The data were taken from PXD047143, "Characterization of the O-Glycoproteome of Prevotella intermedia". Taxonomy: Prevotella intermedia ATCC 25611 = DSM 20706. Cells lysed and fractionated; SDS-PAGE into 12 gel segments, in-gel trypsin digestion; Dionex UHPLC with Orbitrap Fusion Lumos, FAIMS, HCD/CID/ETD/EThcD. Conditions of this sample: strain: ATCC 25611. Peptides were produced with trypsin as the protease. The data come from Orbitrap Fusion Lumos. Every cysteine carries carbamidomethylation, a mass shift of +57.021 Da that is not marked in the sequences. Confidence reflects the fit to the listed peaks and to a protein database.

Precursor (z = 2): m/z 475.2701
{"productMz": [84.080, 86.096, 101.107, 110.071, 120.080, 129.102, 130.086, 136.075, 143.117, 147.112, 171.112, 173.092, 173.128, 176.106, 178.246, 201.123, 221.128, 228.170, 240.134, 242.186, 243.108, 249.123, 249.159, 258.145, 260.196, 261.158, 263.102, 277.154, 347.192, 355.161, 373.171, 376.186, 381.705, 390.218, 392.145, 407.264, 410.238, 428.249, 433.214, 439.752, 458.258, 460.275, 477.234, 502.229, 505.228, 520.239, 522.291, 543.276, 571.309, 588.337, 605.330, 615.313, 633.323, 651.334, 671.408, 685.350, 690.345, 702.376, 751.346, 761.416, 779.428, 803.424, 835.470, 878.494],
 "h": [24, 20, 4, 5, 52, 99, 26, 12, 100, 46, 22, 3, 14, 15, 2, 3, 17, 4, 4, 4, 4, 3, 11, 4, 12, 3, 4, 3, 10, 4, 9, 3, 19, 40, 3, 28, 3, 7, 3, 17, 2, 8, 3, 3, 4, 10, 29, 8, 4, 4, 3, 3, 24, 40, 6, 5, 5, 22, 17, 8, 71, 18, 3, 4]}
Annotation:
147.112  y1 +K
260.196  y2 +L
407.264  y3 +F
522.291  y4 +D
651.334  y5 +E
779.428  y6 +K
390.218  y6++
878.494  y7 +V
439.752  y7++
171.112  b2 +AV
428.249  b4 +KE
543.276  b5 +D
690.345  b6 +F
803.424  b7 +L
129.102  y1-H2O
130.086  y1-NH3
242.186  y2-H2O
633.323  y5-H2O
761.416  y6-H2O
381.705  y6-NH3++
410.238  b4-H2O
143.117  a2
228.170  internal VK
240.134  internal KE-H2O
258.145  internal KE
261.158  internal FL
263.102  internal DF
355.161  internal KED-H2O
373.171  internal KED
376.186  internal DFL
392.145  internal EDF
505.228  internal EDFL
520.239  internal KEDF
84.080  imm. K-NH3
86.096  imm. L/I
101.107  imm. K
120.080  imm. F
Likeliest peptide: AVKEDFLK
Est. probability: 99%
Modified residues: none; Cleavages seen: 7 of 7; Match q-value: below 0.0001; Order not shown by the fragments: none